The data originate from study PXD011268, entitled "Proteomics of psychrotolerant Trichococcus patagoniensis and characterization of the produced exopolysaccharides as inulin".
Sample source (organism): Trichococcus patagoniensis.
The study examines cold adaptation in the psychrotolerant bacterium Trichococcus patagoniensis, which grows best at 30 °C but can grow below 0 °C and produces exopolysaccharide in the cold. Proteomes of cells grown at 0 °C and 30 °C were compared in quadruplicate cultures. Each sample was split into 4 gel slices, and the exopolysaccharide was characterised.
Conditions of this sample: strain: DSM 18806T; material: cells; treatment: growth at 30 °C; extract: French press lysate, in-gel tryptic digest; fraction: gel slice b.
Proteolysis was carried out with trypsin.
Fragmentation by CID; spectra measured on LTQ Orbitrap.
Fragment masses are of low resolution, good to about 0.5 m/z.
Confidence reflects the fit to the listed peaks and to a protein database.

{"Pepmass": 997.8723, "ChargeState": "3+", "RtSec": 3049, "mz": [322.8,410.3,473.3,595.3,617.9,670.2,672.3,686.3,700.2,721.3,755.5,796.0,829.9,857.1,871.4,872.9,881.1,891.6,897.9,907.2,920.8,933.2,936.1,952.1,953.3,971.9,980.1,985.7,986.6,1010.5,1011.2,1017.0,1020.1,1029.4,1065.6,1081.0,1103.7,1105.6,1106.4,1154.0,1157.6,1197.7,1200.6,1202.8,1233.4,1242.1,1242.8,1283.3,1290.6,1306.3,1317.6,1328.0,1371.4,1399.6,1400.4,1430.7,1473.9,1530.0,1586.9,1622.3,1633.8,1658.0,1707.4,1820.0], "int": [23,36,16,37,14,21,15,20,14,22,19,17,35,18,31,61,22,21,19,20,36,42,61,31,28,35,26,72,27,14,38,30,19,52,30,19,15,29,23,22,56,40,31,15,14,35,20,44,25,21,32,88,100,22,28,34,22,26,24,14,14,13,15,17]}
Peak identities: 1065.6 -> y21++, 1371.4 -> y27++, 1473.9 -> b14, 971.9 -> b19++, 1029.4 -> b20++, 1157.6 -> b23++, 796.0 -> b24+++, 1242.8 -> b25++, 1328.0 -> b27++, 1020.1 -> b20-H2O++, 1400.4 -> b28-H2O++, 721.3 -> a7, 891.6 -> a9
Leading candidate: HIELAANIGTPKDLEGVIANGAEAVGLYR (confidence 0.90)
Chemical formula: C132H215N37O42; Source protein: Phosphoenolpyruvate-protein phosphotransferase (C8U37_10192, A0A2T5IR09); Location: 270-298; Species: Trichococcus patagoniensis